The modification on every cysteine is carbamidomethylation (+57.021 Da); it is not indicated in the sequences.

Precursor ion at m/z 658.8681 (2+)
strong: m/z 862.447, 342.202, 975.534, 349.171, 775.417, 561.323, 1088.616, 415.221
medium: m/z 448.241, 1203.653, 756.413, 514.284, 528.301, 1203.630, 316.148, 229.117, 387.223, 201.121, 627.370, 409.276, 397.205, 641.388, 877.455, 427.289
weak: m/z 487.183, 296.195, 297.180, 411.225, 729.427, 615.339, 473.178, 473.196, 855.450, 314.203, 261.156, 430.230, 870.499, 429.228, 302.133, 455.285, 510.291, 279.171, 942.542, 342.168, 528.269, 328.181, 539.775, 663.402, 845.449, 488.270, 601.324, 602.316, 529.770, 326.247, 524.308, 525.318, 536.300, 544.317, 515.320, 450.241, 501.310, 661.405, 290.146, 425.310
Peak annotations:
  862.447 y8
  342.202 b3
  975.534 y9
  349.171 y3
  775.417 y7
  561.323 y5
  1088.616 y10
  415.221 internal LSDV
  448.241 y4
  1203.653 y11
  756.413 b7
  316.148 internal LSD
  229.117 b2
  201.121 a2
  427.289 a4
  430.230 y4-H2O
  302.133 internal SDV
  455.285 b4
  488.270 y9++
  524.308 b5-H2O
  536.300 y10-NH3++
Proposed sequence: LDLLSDVLVSDK [0.99]
Mods: none | Calculated monoisotopic mass: 1315.7235 Da | Protein match: M16 family peptidase (CCNA_02661, A0A0H3CB39) | Position in protein: 320-331 | Protein's organism: Caulobacter vibrioides | Precursor neutral mass: 1315.722 Da | Stretches of unproven order: D6-V7, S10-K12

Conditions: Source organism: Caulobacter vibrioides NA1000. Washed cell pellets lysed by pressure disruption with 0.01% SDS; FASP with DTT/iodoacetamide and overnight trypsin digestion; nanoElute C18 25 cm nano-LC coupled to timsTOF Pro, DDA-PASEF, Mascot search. The sample: strain: NA1000; material: whole cells. Proteolytic enzyme: trypsin. MS instrument: timsTOF Pro.